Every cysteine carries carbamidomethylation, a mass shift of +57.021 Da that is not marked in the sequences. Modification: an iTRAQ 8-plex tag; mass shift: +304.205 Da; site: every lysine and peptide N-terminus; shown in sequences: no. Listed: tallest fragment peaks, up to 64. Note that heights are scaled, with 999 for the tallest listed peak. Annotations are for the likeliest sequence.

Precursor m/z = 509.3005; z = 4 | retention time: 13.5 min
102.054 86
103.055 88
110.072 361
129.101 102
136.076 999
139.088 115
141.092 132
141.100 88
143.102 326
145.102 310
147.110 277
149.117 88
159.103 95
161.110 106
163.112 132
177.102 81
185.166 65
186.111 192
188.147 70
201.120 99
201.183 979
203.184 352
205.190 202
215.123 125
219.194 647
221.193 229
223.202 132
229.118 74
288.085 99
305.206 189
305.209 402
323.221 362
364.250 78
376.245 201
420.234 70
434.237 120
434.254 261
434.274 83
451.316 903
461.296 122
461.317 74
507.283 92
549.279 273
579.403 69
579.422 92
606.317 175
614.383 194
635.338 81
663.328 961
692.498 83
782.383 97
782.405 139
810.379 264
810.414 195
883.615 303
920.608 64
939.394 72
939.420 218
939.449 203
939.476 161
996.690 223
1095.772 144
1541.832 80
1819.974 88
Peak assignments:
mz,ion
663.328,b4
451.316,y1
305.209,cleaved tag
883.615,y2
549.279,b2
810.379,b5
434.254,b1
996.690,y3
939.449,b6
1095.772,y4
102.054,imm(E)
Best match: EDGGFEVIKK
Posterior probability: 90%
Elemental formula: C71[13C]21H152N21[15N]3O26; Observed mass: 2033.173 Da; Order taken from the database: none

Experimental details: The sample derives from Arachis hypogaea. Recorded for this sample: run type: fraction series; material: shell; extract: high-pH reversed-phase peptide fraction; itraq channels: mixed treatment conditions. Protease for the digest: trypsin. Run on TripleTOF 5600.